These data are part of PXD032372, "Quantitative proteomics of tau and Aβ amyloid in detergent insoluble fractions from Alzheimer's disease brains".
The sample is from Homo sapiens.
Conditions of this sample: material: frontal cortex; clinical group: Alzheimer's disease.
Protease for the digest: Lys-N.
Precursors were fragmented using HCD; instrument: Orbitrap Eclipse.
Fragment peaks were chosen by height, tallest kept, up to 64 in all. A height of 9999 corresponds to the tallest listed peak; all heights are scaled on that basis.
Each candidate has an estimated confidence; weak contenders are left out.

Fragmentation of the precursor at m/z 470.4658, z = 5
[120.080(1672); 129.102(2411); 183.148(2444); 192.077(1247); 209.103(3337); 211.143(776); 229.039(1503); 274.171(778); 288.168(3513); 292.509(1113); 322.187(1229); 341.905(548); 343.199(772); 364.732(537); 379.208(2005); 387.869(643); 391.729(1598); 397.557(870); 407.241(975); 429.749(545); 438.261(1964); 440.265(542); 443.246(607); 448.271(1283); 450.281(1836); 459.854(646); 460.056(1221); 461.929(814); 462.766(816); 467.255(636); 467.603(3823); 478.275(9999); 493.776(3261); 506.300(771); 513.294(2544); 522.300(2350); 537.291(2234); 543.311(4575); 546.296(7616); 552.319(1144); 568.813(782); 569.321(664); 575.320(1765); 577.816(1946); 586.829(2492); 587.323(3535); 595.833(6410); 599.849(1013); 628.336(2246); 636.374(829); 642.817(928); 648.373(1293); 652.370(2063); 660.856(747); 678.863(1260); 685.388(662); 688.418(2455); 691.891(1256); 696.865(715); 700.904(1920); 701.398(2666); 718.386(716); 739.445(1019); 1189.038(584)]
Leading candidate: KARLTDPIPTTETSIAPRQRP
P(correct): 90%
Mods: none; Precursor error: -1.9 ppm; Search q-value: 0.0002; Protein match: AP2-associated protein kinase 1 (AAK1, Q2M2I8); Position in protein: 350-370; Taxon: Homo sapiens; Observed mass: 2347.293 Da
Peak labels:
| m/z | ion |
|---|---|
| 513.29 | y9++ |
| 628.34 | y11++ |
| 577.82 | y10++ |
| 391.73 | b7++ |
| 448.27 | b8++ |
| 678.86 | y12++ |
| 462.77 | y8++ |
| 568.81 | y10-H2O++ |
| 343.20 | b6++ |
| 718.39 | y13-H2O++ |
| 685.39 | b6 |